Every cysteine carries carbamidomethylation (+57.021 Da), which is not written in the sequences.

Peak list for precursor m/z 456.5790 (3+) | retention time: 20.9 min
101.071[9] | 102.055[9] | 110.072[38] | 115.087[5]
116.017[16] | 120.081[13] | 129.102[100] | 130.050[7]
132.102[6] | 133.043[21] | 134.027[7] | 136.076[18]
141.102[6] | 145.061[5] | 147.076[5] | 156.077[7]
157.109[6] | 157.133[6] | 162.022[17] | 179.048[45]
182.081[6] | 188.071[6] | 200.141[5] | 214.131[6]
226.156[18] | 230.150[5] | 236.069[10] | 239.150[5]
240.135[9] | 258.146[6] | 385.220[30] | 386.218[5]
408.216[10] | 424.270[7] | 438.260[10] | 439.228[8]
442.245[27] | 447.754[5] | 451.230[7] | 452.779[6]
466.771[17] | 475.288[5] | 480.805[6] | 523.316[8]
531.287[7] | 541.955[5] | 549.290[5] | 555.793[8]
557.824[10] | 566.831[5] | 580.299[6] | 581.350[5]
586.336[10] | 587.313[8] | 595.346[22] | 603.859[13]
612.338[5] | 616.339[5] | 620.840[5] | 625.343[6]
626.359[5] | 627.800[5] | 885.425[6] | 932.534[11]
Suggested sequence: SGLPKHRVIGSGC
Match probability: 98%
Lower-ranked matches: none
Molecular formula: C57H98N20O17S
Calculated monoisotopic mass: 1366.7140 Da
Precursor mass error: +0.9 ppm
Matched intensity: 31%
Bonds covered: 7 of 12
Source protein: L-lactate dehydrogenase B chain (LDHB, P07195)
Measured neutral mass: 1366.715 Da
Order taken from the database: S1-G2, P4-K5, H6-V8, I9-G10
Annotated peaks: 179.048 -> y1, 236.069 -> y2, 885.425 -> y8, 555.793 -> y10^2, 612.338 -> y11^2, 145.061 -> b2, 258.146 -> b3, 438.260 -> b8^2, 523.316 -> b10^2, 566.831 -> b11^2, 595.346 -> b12^2, 240.135 -> b3-18, 557.824 -> b11-18^2, 586.336 -> b12-18^2, 230.150 -> a3, 110.072 -> imm H, 133.043 -> imm C(cam)

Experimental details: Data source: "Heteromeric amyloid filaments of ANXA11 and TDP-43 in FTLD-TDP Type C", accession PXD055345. The sample comes from Homo sapiens. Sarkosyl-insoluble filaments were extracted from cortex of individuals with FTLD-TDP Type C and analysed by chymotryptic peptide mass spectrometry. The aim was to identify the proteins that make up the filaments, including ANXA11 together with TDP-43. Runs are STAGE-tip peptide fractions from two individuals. Sample details: material: prefrontal cortex, sarkosyl-insoluble filament extract; clinical group: FTLD-TDP type C; extract: sarkosyl-insoluble, chymotrypsin digest; fraction: 4. The digesting enzyme was chymotrypsin. Instrument used: Q Exactive Plus. Fragmentation used: HCD.